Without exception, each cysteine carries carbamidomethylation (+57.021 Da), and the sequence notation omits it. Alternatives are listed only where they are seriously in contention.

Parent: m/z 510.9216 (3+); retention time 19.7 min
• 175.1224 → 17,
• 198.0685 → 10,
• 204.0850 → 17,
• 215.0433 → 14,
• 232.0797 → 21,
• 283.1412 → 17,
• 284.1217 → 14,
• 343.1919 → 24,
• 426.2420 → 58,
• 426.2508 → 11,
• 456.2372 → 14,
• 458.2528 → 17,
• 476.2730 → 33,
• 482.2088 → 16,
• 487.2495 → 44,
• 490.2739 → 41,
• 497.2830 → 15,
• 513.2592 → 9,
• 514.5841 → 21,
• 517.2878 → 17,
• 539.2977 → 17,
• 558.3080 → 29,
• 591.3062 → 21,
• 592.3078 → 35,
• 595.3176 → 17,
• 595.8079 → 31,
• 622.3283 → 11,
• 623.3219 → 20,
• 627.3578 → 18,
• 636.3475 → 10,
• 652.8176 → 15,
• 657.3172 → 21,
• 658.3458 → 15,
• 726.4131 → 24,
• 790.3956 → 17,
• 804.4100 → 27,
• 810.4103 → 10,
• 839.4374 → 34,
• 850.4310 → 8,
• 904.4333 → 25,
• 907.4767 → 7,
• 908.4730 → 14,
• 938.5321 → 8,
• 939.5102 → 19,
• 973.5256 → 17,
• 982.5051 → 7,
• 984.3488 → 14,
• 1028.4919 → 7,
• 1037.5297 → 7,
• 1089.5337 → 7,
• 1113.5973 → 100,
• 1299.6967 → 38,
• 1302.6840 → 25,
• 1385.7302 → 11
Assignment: ACGKPINYHFAPR
ID confidence: 90%
Mods: only the fixed ones | Monoisotopic mass: 1529.7562 Da | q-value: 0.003 | Measured neutral mass: 1529.743 Da
Ions assigned: y1 175.1224, a2 204.0850, b2 232.0797, y12^3 487.2495, y4 490.2739, y5 627.3578, y6 790.3956, b8 904.4333, y11 1299.6967

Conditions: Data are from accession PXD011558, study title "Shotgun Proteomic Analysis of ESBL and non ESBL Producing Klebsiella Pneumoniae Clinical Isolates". The sample was prepared from Klebsiella pneumoniae subsp. pneumoniae KP5-1. The digest was prepared with trypsin. The mass spectrometer was TripleTOF 5600.